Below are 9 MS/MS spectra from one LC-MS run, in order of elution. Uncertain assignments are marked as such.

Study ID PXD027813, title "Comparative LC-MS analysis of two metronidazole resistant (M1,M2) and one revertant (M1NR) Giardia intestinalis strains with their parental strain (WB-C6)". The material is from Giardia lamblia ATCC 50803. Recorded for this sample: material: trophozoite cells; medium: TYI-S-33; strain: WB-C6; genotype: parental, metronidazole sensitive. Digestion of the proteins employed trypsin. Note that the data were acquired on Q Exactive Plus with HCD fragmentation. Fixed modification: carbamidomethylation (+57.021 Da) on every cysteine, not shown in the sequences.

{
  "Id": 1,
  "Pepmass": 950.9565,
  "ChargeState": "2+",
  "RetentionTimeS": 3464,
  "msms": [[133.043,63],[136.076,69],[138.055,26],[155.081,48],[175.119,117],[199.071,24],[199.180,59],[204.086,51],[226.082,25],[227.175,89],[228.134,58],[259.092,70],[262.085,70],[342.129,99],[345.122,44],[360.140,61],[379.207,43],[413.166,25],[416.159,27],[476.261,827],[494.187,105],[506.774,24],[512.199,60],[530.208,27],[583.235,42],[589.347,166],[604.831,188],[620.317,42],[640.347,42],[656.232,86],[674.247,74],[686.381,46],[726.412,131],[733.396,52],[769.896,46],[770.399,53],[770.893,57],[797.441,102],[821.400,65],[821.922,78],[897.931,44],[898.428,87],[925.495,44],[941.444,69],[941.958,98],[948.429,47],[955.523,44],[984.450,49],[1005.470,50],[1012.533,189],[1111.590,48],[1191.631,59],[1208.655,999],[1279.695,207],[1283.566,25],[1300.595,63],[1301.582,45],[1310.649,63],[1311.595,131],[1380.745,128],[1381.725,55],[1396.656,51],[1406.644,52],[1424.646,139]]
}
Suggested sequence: EETCTAPVSQAHLPGFR isolated at M+1 [0.99]
Share of listed intensity explained: 71%
Order not shown by the fragments: G15-F16
Fragment annotation:
mz,ion
133.043,C(cam) immonium
155.081,int(PG)
175.119,y1
259.092,b2
262.085,int(TC)
342.129,b3-H2O
360.140,b3
379.207,y3
476.261,y4
506.774,y9(2+)
589.347,y5
604.831,y11(2+)
620.317,int(PVSQAH)
640.347,y12(2+)
674.247,b6-H2O
726.412,y6
770.893,y14(2+)
797.441,y7
821.400,y15(2+)
925.495,y8
941.444,precursor-H2O(2+)
941.958,precursor-NH3(2+)
1012.533,y9
1111.590,y10
1191.631,y11-NH3
1208.655,y11
1279.695,y12
1380.745,y13
1396.656,a13
1406.644,b13-H2O
1424.646,b13

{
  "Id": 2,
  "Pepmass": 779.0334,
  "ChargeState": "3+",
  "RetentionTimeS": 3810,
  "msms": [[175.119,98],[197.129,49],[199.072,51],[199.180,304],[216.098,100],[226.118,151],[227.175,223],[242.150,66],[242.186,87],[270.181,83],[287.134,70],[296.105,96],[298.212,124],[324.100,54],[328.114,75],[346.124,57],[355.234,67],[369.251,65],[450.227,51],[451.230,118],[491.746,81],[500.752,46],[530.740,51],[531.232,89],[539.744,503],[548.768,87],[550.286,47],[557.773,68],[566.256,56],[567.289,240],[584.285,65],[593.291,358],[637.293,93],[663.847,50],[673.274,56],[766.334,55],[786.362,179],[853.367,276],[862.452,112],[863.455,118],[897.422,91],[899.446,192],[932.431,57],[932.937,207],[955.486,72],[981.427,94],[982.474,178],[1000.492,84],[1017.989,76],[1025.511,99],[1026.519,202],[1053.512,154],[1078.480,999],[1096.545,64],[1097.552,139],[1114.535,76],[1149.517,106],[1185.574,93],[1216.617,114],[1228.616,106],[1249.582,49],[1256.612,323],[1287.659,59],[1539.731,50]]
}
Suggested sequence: EREEELLTNAAPQSEADFER isolated at M+1 [0.99]
Share of listed intensity explained: 65%
Order not shown by the fragments: E1-E5, F18-E19
Fragment annotation:
mz,ion
175.119,y1
199.180,int(LL-CO)
216.098,int(TN)
226.118,y3(2+)
227.175,int(LL)
287.134,y2-NH3
450.227,b7(2+)
451.230,y3
491.746,b8-H2O(2+)
500.752,b8(2+)
530.740,y9-H2O(2+)
531.232,y9-NH3(2+)
539.744,y9(2+)
548.768,b9-H2O(2+)
557.773,b9(2+)
566.256,y4
584.285,b10-H2O(2+)
593.291,b10(2+)
637.293,y5
673.274,b5
766.334,y6
786.362,b6
853.367,y7
899.446,b7
981.427,y8
982.474,b8-H2O
1000.492,b8
1078.480,y9
1114.535,b9
1149.517,y10
1185.574,b10
1228.616,a11
1256.612,b11

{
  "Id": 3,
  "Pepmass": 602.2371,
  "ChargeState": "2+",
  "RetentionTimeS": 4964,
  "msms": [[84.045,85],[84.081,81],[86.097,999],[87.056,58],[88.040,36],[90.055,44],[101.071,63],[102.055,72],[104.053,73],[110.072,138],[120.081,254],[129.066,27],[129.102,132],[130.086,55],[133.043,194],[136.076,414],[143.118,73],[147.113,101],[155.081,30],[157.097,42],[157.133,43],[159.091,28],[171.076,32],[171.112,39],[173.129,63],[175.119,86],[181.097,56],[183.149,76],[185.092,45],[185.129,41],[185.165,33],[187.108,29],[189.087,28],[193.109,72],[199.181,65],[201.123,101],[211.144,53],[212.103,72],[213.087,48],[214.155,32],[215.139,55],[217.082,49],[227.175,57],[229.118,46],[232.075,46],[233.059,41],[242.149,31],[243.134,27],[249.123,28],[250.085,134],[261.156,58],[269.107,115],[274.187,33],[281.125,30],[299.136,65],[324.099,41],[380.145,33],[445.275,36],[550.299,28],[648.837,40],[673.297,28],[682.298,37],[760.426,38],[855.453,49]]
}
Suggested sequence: TDYYTFYCA [0.40]
Fragment annotation:
mz,ion
88.040,D immonium
90.055,y1
120.081,F immonium
133.043,C(cam) immonium
136.076,Y immonium
189.087,a2
217.082,b2
232.075,y2-H2O
250.085,y2
380.145,b3

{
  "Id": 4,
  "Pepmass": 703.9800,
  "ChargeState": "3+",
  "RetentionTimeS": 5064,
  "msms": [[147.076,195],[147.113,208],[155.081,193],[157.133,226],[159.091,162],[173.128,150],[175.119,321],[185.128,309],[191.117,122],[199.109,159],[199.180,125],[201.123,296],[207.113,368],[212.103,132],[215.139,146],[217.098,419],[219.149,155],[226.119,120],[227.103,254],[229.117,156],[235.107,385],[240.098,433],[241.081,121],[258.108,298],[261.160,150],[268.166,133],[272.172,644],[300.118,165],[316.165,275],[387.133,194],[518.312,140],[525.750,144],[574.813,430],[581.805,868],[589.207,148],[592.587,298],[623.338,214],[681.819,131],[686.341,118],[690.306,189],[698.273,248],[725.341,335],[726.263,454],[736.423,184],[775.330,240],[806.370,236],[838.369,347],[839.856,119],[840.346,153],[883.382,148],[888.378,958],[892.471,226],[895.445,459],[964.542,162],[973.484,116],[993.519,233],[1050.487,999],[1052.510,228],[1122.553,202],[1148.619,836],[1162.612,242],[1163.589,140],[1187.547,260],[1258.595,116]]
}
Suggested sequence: FSVPECMAHPFFEEEPR isolated at M+1 [0.99]
Share of listed intensity explained: 35%
Order not shown by the fragments: F1-S2, C6-M7, P10-F11, F12-E15
Fragment annotation:
mz,ion
175.119,y1
207.113,a2
217.098,b2-H2O
235.107,b2
272.172,y2
316.165,b3-H2O
387.133,int(PEC)
525.750,y8(2+)
589.207,int(PECMA)
592.587,y14(3+)
775.330,y12(2+)
806.370,y6
839.856,y13(2+)
888.378,y14(2+)
1050.487,y8
1187.547,y9
1258.595,y10

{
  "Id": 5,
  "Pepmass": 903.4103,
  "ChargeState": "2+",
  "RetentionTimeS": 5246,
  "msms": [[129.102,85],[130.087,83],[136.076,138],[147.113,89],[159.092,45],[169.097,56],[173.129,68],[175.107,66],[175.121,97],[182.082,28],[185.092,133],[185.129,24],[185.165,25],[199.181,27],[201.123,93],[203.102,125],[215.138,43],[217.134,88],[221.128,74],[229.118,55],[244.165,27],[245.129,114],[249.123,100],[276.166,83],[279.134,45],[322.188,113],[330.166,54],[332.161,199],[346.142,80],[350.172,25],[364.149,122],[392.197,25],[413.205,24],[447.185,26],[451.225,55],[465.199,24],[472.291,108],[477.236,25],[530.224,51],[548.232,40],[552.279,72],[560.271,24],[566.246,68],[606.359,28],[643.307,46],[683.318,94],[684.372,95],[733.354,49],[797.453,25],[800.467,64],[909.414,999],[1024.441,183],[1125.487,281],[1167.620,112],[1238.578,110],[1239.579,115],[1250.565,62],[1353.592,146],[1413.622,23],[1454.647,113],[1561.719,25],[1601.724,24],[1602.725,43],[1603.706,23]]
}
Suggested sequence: TTFTDLTDPEMTEFR isolated at M+2 [0.99]
Share of listed intensity explained: 67%
Order not shown by the fragments: P9-E10
Fragment annotation:
mz,ion
175.107,a2
175.121,y1
185.092,b2-H2O
201.123,int(DL-CO)
203.102,b2
215.138,int(LT)
221.128,int(TF-CO)
229.118,int(DL)
249.123,int(TF)
322.188,y2
330.166,int(TDL)
332.161,b3-H2O
346.142,int(FTD-H2O)
350.172,b3
364.149,int(FTD)
451.225,b4
465.199,int(TFTD)
477.236,int(FTDL)
548.232,b5-H2O
552.279,y4
566.246,b5
683.318,y5
909.414,y7
1024.441,y8
1125.487,y9
1238.578,y10
1239.579,y10+i
1353.592,b12
1454.647,y12
1601.724,y13
1602.725,y13+i

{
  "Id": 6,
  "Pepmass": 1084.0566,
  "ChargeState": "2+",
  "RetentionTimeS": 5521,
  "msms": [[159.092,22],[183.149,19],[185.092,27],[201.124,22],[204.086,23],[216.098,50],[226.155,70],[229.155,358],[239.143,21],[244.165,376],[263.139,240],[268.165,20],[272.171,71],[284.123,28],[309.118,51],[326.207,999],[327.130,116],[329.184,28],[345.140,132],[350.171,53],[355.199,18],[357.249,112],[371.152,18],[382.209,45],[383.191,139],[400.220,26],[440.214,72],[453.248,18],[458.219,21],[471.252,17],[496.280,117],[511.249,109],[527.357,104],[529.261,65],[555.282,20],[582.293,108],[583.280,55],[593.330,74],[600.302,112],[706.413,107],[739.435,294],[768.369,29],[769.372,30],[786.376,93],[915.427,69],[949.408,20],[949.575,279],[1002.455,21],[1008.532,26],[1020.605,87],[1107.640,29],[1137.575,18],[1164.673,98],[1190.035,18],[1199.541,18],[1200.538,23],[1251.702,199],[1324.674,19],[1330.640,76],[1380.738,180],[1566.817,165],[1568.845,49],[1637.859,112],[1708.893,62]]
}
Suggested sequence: ESQLAAWESGSAPIPDAVIPK isolated at M+1 [0.99]
Share of listed intensity explained: 61%
Order not shown by the fragments: E1-Q3, P13-I14, P15-D16, A17-V18, P20-K21
Fragment annotation:
mz,ion
159.092,W immonium
216.098,int(SQ)
226.155,y2-H2O
244.165,y2
284.123,int(PDA)
327.130,b3-H2O
329.184,int(SQL)
345.140,b3
357.249,y3
383.191,int(PDAV)
400.220,int(SQLA)
440.214,b4-H2O
458.219,b4
496.280,int(PDAVI)
511.249,b5-H2O
527.357,y5
529.261,b5
582.293,b6-H2O
583.280,b6-NH3
593.330,int(PIPDAV)
600.302,b6
739.435,y7
768.369,b7-H2O
769.372,b7-H2O+i
786.376,b7
915.427,b8
949.575,y9
1002.455,b9
1020.605,y10
1107.640,y11
1164.673,y12
1199.541,b12-H2O
1200.538,b12-NH3
1251.702,y13
1380.738,y14
1566.817,y15
1637.859,y16
1708.893,y17

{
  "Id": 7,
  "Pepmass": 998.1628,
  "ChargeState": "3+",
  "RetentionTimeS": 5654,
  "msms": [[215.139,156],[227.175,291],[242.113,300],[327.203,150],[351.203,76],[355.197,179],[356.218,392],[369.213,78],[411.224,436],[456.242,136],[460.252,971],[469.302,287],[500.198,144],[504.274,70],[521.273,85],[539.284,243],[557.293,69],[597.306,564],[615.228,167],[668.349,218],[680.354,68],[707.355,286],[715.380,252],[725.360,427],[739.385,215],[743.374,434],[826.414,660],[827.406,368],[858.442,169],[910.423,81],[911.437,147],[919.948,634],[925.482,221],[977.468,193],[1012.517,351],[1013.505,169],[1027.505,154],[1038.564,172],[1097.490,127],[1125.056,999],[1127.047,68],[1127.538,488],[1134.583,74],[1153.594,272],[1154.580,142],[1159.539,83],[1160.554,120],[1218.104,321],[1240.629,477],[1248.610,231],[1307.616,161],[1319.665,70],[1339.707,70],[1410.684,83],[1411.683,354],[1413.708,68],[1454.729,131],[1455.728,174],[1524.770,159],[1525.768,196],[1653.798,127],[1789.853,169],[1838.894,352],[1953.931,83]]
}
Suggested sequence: SPGLTTWPVVDPATDDVIDSVSAAHPTSR isolated at M+1 [0.99]
Share of listed intensity explained: 69%
Order not shown by the fragments: S1-G3, P8-V10, P12-D15, P26-R29
Fragment annotation:
mz,ion
215.139,int(LT)
242.113,b3
327.203,a4
355.197,b4
369.213,int(PGLT)
411.224,int(PVVD)
456.242,b5
460.252,y4
500.198,int(PATDD)
539.284,b6-H2O
557.293,b6
597.306,y5
668.349,y6
715.380,a7
725.360,b7-H2O
739.385,y7
743.374,b7
826.414,y8
911.437,y18-NH3(2+)
919.948,y18(2+)
925.482,y9
977.468,y19(2+)
1012.517,y10
1038.564,b10
1125.056,y22(2+)
1127.538,y11
1153.594,b11
1218.104,y23(2+)
1240.629,y12
1339.707,y13
1454.729,y14
1455.728,y14+i
1653.798,y16-NH3
1838.894,y18
1953.931,y19

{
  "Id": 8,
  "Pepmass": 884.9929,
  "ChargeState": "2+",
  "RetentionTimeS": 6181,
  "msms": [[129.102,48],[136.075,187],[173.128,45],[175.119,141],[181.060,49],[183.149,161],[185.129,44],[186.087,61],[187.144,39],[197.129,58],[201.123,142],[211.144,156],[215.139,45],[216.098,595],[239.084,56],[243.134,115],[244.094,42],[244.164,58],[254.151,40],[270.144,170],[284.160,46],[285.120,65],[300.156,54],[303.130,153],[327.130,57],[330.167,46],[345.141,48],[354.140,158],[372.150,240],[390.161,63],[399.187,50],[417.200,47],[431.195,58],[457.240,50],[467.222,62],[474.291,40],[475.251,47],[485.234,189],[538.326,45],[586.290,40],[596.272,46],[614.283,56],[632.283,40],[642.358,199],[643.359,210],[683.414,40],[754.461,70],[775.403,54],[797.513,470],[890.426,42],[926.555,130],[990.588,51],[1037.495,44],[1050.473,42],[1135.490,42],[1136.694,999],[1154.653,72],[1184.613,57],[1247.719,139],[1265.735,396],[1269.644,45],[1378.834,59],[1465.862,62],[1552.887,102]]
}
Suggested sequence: SQSSIEPIEPILDVLK isolated at M+1 [0.99]
Share of listed intensity explained: 64%
Order not shown by the fragments: S1-Q2, P7-I8, P10-L12, D13-K16
Fragment annotation:
mz,ion
129.102,y1-H2O
173.128,int(SI-CO)
183.149,int(PI-CO)
201.123,int(SI)
211.144,int(PI)
215.139,int(IE-CO)
216.098,b2
243.134,int(IE)
285.120,b3-H2O
303.130,b3
330.167,int(SIE)
372.150,b4-H2O
390.161,b4
417.200,int(SSIE)
474.291,y4
485.234,b5-H2O
538.326,int(PILDV)
614.283,b6-H2O
632.283,b6
797.513,y7
926.555,y8
1136.694,y10
1247.719,y11-H2O
1265.735,y11
1378.834,y12
1465.862,y13
1552.887,y14

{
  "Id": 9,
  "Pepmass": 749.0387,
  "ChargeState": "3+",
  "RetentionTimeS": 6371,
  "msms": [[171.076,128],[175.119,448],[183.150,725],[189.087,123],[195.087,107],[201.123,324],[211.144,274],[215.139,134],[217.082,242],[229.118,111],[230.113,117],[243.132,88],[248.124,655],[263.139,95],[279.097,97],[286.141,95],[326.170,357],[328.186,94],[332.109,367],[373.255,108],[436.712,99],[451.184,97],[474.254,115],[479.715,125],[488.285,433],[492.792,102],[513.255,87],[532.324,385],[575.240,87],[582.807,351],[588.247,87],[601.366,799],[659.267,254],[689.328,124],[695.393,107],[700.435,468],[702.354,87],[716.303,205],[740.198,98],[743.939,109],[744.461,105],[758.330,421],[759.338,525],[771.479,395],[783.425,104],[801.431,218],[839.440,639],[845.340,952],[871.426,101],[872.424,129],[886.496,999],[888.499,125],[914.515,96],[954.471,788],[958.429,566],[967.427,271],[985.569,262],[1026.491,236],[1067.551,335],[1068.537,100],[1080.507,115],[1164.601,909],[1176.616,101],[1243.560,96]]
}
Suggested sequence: LTCGSGLYDIPLDGSYPLFR isolated at M+1 [0.99]
Share of listed intensity explained: 29%
Order not shown by the fragments: L1-T2, C3-L7, Y8-D9, G14-S15, P17-F19
Fragment annotation:
mz,ion
175.119,y1
215.139,b2
286.141,int(LDG)
326.170,int(DIP)
532.324,y4
582.807,y10(2+)
689.328,b7
695.393,y5
839.440,y7
954.471,y8
967.427,b9
1067.551,y9
1080.507,b10
1164.601,y10